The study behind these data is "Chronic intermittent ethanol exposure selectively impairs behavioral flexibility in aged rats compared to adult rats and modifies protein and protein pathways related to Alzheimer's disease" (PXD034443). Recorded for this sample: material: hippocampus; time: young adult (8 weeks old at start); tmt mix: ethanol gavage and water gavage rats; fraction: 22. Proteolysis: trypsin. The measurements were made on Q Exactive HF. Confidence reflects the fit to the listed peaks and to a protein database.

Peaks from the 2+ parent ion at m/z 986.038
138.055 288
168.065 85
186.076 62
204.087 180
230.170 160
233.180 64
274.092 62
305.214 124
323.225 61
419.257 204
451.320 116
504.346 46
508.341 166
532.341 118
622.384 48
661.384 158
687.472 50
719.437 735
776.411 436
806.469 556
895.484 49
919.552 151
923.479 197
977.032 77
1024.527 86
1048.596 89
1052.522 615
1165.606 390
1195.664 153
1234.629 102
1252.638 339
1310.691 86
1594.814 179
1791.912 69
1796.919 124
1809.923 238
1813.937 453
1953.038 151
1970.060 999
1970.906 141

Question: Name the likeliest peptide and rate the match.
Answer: (tmtpro)-NLEDFEISPNGK(tmtpro)
Confidence in the match: 99%
Next best: n/a

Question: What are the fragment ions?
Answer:
305.214,tag ion
419.257,b1
451.320,y1
504.346,a2
508.341,y2
532.341,b2
622.384,y3
661.384,b3
719.437,y4
776.411,b4
806.469,y5
895.484,a5
919.552,y6
923.479,b5
977.032,p-H2O++
1024.527,a6
1048.596,y7
1052.522,b6
1165.606,b7
1195.664,y8
1234.629,b8-H2O
1252.638,b8
1310.691,y9

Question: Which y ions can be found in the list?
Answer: y1, y2, y3, y4, y5, y6, y7, y8 and y9.

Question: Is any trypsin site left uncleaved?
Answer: Zero missed sites.